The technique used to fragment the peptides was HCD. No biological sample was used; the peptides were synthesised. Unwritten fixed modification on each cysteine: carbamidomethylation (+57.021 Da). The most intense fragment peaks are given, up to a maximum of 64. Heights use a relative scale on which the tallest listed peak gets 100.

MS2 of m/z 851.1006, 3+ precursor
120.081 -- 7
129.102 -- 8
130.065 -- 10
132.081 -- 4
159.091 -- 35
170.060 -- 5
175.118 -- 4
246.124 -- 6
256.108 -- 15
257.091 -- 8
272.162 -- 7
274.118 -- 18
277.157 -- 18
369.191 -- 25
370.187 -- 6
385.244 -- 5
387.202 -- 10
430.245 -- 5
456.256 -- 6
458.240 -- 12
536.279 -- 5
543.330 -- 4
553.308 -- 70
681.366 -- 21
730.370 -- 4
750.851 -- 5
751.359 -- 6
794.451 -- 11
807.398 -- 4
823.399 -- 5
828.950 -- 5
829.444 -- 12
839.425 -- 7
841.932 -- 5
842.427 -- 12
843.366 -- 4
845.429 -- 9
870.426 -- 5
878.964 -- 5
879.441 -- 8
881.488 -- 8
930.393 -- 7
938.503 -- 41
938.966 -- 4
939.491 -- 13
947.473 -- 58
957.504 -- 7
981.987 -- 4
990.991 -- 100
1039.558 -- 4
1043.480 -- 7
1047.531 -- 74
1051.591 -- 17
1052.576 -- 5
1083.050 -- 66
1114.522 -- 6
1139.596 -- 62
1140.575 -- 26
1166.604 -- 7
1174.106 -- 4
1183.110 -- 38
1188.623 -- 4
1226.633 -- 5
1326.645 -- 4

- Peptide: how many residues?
  22 amino acid residues.

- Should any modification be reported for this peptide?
  None to report.

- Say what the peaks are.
  * 175.118 = y1
* 456.256 = y4
* 553.308 = y5
* 277.157 = y5²⁺
* 681.366 = y6
* 794.451 = y7
* 881.488 = y8
* 938.503 = y9
* 1051.591 = y10
* 1166.604 = y11
* 1326.645 = y12
* 947.473 = y16²⁺
* 990.991 = y17²⁺
* 1047.531 = y18²⁺
* 1083.050 = y19²⁺
* 1139.596 = y20²⁺
* 1183.110 = y21²⁺
* 274.118 = b2
* 387.202 = b3
* 458.240 = b4
* 1039.558 = b9
* 750.851 = b12²⁺
* 807.398 = b13²⁺
* 1140.575 = b20²⁺
* 536.279 = y5-NH3
* 938.966 = y16-NH3²⁺
* 981.987 = y17-H2O²⁺
* 1174.106 = y21-H2O²⁺
* 256.108 = b2-H2O
* 369.191 = b3-H2O
* 870.426 = b15-H2O²⁺
* 246.124 = a2
* 430.245 = a4
* 845.429 = prec-NH3³⁺
* 272.162 = internal SLA
* 385.244 = internal SLAL
* 159.091 = immonium W
* 751.359 = b12²⁺ 13C

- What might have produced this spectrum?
  WSLALSPRQWCDLGSLQPPSPR
Reliability: 99%

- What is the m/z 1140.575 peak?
  For m/z 1140.575, the assignment is b20²⁺: the first 20 residues (WSLALSPRQWCDLGSLQPPS), charge 2+.

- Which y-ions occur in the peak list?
  y1, y4, y5, y6, y7, y8, y9, y10, y11, y12, y16, y17, y18, y19, y20 and y21.

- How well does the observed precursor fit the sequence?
  Computed m/z 851.1007, giving -0.1 ppm error.

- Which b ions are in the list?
  b2, b3, b4, b9, b12, b13 and b20.